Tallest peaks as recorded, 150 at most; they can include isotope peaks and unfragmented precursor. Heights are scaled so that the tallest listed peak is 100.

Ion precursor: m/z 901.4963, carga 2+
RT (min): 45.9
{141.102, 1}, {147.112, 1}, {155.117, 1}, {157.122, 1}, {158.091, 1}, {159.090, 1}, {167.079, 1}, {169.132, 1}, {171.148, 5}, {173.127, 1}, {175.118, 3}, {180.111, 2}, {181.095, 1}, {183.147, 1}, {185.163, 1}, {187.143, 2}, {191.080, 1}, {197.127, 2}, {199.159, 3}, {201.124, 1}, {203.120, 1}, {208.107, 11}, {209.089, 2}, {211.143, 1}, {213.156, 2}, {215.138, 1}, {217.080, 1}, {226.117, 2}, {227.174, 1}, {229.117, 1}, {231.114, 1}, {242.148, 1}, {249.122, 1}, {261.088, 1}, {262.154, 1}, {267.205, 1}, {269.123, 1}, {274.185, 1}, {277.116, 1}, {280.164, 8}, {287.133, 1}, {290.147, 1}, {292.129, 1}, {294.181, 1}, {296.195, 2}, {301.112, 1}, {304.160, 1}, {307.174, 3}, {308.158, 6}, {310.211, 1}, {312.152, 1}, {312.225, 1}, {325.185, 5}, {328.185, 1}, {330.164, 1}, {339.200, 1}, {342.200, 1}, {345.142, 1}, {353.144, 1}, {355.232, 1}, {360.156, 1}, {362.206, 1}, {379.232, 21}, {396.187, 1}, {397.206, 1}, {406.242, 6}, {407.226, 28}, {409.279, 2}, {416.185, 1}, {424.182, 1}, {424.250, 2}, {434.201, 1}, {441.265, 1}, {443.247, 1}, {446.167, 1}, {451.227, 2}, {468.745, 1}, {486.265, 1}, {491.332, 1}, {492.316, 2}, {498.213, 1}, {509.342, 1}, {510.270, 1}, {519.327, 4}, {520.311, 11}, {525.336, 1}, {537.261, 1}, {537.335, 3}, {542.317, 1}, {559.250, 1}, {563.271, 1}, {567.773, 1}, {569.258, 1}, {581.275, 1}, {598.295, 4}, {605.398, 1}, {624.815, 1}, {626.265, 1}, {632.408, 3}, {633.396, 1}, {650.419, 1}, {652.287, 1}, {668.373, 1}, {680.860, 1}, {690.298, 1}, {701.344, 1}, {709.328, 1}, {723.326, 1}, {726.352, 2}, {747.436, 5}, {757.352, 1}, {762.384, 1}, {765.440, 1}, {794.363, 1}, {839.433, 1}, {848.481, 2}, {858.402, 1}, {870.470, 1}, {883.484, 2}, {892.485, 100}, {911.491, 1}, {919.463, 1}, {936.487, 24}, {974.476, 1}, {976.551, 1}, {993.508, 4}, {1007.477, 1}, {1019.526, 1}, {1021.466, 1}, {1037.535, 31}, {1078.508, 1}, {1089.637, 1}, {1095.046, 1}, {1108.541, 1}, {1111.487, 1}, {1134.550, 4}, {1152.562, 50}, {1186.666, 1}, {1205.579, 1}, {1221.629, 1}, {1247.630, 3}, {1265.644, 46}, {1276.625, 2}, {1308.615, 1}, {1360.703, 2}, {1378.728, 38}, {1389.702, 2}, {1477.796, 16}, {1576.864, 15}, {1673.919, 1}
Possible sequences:
#1 QPVVLIDTPLQFFER (near certain, 99%)
Modifications: none | Molecular formula: C85H132N20O23 | Matched intensity: 85% | Bond coverage: 14 of 14 | Protein match: Alpha,alpha-trehalose-phosphate synthase [UDP-forming] 5 (TPS5, O23617) | Taxon: Arabidopsis thaliana | Neutral mass: 1800.978 Da | Termini: one end was not made by the enzyme
What each peak is: y1-NH3 at 158.09, PV-CO internal at 169.13, y1 at 175.12, PL-CO internal at 183.15, VL-CO internal at 185.16, PV internal at 197.13, ID-CO internal at 201.12, b2-H2O at 208.11, b2-NH3 at 209.09, PL internal at 211.14, VL internal at 213.16, DT internal at 217.08, b2 at 226.12, LI internal at 227.17, ID internal at 229.12, LQ internal at 242.15, FE-CO internal at 249.12, FE internal at 277.12, y2-NH3 at 287.13, PVV internal at 296.20, y2 at 304.16, b3-H2O at 307.17, b3-NH3 at 308.16, IDT-H2O internal at 312.15, VVL internal at 312.23, b3 at 325.19, IDT internal at 330.16, PLQ internal at 339.20, LID internal at 342.20, b4-H2O at 406.24, b4-NH3 at 407.23, PVVL internal at 409.28, FFE internal at 424.18, b4 at 424.25, y3-NH3 at 434.20, VLID internal at 441.27, LIDT internal at 443.25, y3 at 451.23, y7++ at 468.75, PLQF internal at 486.27, a5 at 509.34, y8-H2O++ at 510.27, b5-H2O at 519.33, b5-NH3 at 520.31, b5 at 537.34, y9-H2O++ at 567.77, y4 at 598.30, y10-NH3++ at 624.82, b6-H2O at 632.41, b6-NH3 at 633.40, b6 at 650.42, y11-H2O++ at 680.86, y5-NH3 at 709.33, y5 at 726.35, b7-H2O at 747.44, b7 at 765.44, y6 at 839.43, b8-H2O at 848.48, p-H2O++ at 892.49, y7-NH3 at 919.46, y7 at 936.49, y8-H2O at 1019.53, y8 at 1037.54, y9-H2O at 1134.55, y9 at 1152.56, b11-H2O at 1186.67, y10-H2O at 1247.63, y10 at 1265.64, y11 at 1378.73, y12 at 1477.80, y13 at 1576.86, y14 at 1673.92

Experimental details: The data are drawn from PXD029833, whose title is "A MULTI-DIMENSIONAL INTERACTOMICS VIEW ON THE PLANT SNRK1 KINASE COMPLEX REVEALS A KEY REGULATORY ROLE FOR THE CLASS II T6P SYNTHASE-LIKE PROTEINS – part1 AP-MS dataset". Material from Arabidopsis thaliana was analysed. Digestion enzyme: trypsin.